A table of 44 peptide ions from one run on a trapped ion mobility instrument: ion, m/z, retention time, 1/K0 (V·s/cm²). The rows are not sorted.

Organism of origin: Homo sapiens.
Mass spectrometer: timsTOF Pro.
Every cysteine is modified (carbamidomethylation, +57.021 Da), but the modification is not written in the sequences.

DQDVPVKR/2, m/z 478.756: 16.0 min, 1/K0 0.817
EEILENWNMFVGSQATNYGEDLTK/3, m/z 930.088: 92.5 min, 1/K0 1.022
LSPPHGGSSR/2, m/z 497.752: 2.4 min, 1/K0 0.866
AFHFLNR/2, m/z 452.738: 36.5 min, 1/K0 0.818
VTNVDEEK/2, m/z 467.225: 7.1 min, 1/K0 0.816
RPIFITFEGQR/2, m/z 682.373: 50.1 min, 1/K0 0.992
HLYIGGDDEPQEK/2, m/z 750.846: 30.9 min, 1/K0 1.012
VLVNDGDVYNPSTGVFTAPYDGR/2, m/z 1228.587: 72.8 min, 1/K0 1.286
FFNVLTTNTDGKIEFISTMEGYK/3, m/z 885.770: 88.8 min, 1/K0 0.986
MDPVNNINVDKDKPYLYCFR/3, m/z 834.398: 61.1 min, 1/K0 1.013
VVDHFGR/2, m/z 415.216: 16.1 min, 1/K0 0.797
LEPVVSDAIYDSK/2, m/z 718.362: 54.6 min, 1/K0 1.008
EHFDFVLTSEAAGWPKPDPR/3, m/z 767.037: 69.0 min, 1/K0 1.040
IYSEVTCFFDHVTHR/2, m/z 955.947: 66.3 min, 1/K0 1.232
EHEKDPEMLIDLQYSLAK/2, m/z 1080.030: 67.4 min, 1/K0 1.240
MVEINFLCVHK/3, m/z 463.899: 62.6 min, 1/K0 0.773
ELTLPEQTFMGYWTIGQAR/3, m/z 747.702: 97.9 min, 1/K0 1.011
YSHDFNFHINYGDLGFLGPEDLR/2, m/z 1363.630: 86.1 min, 1/K0 1.351
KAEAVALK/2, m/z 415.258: 6.9 min, 1/K0 0.784
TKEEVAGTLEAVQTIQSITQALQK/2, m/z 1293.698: 94.1 min, 1/K0 1.350
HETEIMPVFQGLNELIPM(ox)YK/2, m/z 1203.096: 95.9 min, 1/K0 1.307
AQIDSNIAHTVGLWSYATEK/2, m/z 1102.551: 71.1 min, 1/K0 1.256
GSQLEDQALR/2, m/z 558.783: 26.5 min, 1/K0 0.873
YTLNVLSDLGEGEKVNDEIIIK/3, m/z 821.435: 83.4 min, 1/K0 1.058
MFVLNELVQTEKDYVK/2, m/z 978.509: 80.6 min, 1/K0 1.276
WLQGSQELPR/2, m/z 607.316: 44.3 min, 1/K0 0.927
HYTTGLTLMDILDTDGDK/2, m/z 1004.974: 82.5 min, 1/K0 1.187
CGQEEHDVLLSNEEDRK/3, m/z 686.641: 27.7 min, 1/K0 0.936
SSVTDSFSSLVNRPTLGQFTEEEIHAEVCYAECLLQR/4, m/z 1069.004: 106.1 min, 1/K0 1.079
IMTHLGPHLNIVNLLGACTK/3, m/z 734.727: 72.3 min, 1/K0 0.974
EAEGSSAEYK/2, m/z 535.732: 7.7 min, 1/K0 0.855
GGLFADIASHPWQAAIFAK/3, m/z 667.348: 88.5 min, 1/K0 0.948
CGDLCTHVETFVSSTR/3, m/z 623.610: 52.8 min, 1/K0 0.855
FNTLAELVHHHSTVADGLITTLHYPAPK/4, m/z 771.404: 72.7 min, 1/K0 1.043
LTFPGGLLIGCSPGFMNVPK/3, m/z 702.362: 98.5 min, 1/K0 0.945
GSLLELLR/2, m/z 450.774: 73.2 min, 1/K0 0.823
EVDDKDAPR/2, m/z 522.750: 7.1 min, 1/K0 0.844
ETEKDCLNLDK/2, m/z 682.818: 25.8 min, 1/K0 0.979
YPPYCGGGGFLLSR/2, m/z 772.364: 62.9 min, 1/K0 1.037
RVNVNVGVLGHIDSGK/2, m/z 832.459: 44.5 min, 1/K0 1.068
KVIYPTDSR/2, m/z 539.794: 19.7 min, 1/K0 0.894
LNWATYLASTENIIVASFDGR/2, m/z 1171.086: 110.8 min, 1/K0 1.265
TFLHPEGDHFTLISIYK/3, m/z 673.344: 69.2 min, 1/K0 0.910
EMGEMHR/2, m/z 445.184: 4.3 min, 1/K0 0.787